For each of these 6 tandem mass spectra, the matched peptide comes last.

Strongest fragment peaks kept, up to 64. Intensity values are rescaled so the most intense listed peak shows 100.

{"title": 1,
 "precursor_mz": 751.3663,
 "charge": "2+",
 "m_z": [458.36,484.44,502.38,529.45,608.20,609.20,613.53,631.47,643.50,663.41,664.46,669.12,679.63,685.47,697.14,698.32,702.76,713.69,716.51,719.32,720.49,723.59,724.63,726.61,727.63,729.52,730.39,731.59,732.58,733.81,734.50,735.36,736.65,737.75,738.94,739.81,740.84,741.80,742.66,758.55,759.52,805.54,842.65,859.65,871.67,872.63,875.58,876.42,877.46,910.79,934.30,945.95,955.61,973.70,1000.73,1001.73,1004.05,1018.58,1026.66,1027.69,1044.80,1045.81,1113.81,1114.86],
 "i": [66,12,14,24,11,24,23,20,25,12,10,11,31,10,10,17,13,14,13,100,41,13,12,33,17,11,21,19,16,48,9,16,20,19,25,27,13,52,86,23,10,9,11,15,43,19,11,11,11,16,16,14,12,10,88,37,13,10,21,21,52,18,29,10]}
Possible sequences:
1. TGTEIEIDNAPWR: 99%
Mass error: -1.9 ppm
Neutral mass: 1500.718 Da
Explained peaks:
| m/z | ion |
|---|---|
| 1000.73 | y8+ |
| 742.66 | precursor-H2O++ |
| 458.36 | y3+ |
| 1044.80 | b10+ |
| 871.67 | y7+ |
| 1001.73 | y8+ isotope |
| 726.61 | b7-H2O+ |
| 1113.81 | y9+ |
| 643.50 | y5+ |
| 529.45 | y4+ |
| 758.55 | y6+ |
| 1027.69 | b10-NH3+ |
| 1026.66 | b10-H2O+ |
| 631.47 | b6+ |
| 872.63 | y7+ isotope |
| 1045.81 | b10+ isotope |
| 727.63 | b7-H2O+ isotope |
| 859.65 | b8+ |
| 502.38 | b5+ |
| 484.44 | b5-H2O+ |
| 955.61 | b9-H2O+ |
| 973.70 | b9+ |
| 1114.86 | y9+ isotope |
| 759.52 | y6+ isotope |

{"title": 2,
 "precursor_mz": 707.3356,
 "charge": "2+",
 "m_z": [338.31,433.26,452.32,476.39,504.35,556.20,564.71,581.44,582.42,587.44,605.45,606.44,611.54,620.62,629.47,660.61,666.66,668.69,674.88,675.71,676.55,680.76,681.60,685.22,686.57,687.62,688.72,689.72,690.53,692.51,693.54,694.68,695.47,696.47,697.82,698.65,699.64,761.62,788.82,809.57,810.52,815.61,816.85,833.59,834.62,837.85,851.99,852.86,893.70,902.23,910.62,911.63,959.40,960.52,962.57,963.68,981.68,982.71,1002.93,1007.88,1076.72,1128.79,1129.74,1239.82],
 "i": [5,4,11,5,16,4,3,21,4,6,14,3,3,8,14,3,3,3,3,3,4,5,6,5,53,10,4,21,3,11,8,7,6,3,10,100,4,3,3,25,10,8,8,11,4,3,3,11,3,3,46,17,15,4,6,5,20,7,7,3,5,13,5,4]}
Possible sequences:
1. GVEFATVEENYR: 99%
Mass error: -0.4 ppm
Neutral mass: 1412.657 Da
Explained peaks:
| m/z | ion |
|---|---|
| 698.65 | precursor-H2O++ |
| 686.57 | b7-H2O+ |
| 910.62 | y7+ |
| 809.57 | y6+ |
| 581.44 | y4+ |
| 981.68 | y8+ |
| 911.63 | y7+ isotope |
| 504.35 | b5+ |
| 605.45 | b6+ |
| 629.47 | y10++ |
| 1128.79 | y9+ |
| 452.32 | y3+ |
| 692.51 | y5-H2O+ |
| 833.59 | b8+ |
| 687.62 | b7-H2O+ isotope |
| 810.52 | y6+ isotope |
| 815.61 | b8-H2O+ |
| 982.71 | y8+ isotope |
| 587.44 | b6-H2O+ |
| 962.57 | b9+ |
| 476.39 | a5+ |
| 1129.74 | y9+ isotope |
| 1076.72 | b10+ |
| 338.31 | y2+ |
| 582.42 | y4+ isotope |
| 676.55 | a7+ |
| 834.62 | b8+ isotope |
| 606.44 | b6+ isotope |

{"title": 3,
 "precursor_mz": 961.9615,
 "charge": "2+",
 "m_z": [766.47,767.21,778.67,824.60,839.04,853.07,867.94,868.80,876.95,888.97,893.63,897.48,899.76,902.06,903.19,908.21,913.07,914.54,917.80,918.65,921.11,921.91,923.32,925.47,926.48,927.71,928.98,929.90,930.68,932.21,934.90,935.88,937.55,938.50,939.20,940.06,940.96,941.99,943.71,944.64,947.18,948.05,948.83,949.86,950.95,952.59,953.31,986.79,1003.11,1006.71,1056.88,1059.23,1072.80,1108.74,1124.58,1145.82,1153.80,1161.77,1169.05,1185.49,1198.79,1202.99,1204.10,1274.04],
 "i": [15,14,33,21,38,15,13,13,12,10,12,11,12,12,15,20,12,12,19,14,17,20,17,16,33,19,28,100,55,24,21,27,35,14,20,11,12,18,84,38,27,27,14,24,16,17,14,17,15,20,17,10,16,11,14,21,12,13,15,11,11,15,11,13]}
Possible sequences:
1. FVSGHELM[Oxidation]LDGASTVTDK: 90%
Mass error: -0.4 ppm
Neutral mass: 1921.908 Da
Explained peaks:
| m/z | ion |
|---|---|
| 839.04 | y16++ |
| 778.67 | y8+ |
| 1145.82 | b10+ |
| 1006.71 | y10+ |
| 917.80 | b8+ |
| 953.31 | precursor-H2O++ |
| 918.65 | b8+ isotope |
| 1153.80 | y11+ |
| 893.63 | y9+ |

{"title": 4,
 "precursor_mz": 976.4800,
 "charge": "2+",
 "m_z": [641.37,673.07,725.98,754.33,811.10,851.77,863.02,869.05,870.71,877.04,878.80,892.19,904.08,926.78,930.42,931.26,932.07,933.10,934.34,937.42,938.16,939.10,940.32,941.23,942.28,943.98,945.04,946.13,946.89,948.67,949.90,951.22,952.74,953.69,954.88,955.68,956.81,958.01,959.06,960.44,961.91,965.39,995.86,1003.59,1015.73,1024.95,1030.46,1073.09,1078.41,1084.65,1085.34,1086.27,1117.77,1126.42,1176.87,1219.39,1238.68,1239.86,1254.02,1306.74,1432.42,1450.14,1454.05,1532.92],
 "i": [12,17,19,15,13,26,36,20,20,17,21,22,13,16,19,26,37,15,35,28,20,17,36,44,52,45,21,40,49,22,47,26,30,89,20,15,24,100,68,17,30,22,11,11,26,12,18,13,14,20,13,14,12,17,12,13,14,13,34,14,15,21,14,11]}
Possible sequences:
1. AENSTPVTHAQSTEPVQR: 90%
Mass error: +3.0 ppm
Neutral mass: 1950.945 Da
Explained peaks:
| m/z | ion |
|---|---|
| 941.23 | y17++ |
| 1254.02 | y11+ |
| 937.42 | b9+ |
| 1015.73 | y9+ |
| 1306.74 | b13-H2O+ |
| 1532.92 | b15-H2O+ or y14-H2O+ |

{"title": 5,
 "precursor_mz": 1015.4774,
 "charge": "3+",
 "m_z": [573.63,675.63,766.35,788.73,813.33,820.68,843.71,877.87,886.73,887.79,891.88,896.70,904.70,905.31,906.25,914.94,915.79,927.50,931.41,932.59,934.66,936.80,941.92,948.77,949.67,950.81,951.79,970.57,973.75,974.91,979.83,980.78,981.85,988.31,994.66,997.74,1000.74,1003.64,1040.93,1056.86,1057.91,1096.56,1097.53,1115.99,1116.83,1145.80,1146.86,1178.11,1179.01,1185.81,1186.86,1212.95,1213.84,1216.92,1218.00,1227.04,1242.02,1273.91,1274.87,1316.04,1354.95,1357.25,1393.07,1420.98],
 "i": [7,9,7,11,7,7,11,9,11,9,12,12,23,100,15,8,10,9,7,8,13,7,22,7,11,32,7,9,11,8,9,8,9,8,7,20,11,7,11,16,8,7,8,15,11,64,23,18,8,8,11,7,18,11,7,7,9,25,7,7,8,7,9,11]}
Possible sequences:
1. FHDVGQFWFLDTMFGAPVENLSNMNK: 90%
Mass error: +3.5 ppm
Neutral mass: 3043.410 Da
Explained peaks:
| m/z | ion |
|---|---|
| 1145.80 | y10+ |
| 950.81 | b16++ |
| 1273.91 | y12+ |
| 1146.86 | y10+ isotope |
| 1420.98 | y13+ |
| 886.73 | b14++ |
| 1216.92 | y11+ |
| 949.67 | y8+ |
| 877.87 | b14-H2O++ |
| 1393.07 | b24++ |
| 820.68 | y7+ |
| 1218.00 | y11+ isotope |
| 813.33 | b13++ |
| 1227.04 | b21++ |
| 573.63 | y10++ |
| 1274.87 | y12+ isotope |

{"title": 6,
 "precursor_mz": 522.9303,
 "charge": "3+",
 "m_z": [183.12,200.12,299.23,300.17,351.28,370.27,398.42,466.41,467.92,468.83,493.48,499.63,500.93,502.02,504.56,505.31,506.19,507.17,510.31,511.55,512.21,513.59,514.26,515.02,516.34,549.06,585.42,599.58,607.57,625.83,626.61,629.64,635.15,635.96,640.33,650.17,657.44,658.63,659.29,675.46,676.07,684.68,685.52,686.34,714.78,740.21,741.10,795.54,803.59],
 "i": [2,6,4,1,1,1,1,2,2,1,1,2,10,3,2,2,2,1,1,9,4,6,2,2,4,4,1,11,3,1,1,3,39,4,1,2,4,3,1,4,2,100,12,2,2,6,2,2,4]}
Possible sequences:
1. AQVATATEPSHEPTK: 90%
Mass error: +0.3 ppm
Neutral mass: 1565.769 Da
Explained peaks:
| m/z | ion |
|---|---|
| 684.68 | y13++ |
| 635.15 | y12++ |
| 599.58 | y11++ |
| 200.12 | b2+ |
| 513.59 | y9++ |
| 675.46 | y13-H2O++ |
| 549.06 | y10++ |
| 299.23 | b3+ |

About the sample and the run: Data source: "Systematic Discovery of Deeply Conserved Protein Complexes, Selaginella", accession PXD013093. Source organism: Selaginella moellendorffii. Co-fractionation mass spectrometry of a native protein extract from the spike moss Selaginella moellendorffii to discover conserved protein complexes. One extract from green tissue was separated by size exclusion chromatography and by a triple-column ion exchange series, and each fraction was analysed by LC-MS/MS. Protease: trypsin. Acquired on Orbitrap Fusion Lumos. Fragments were measured at unit resolution, so match them within 0.5 m/z.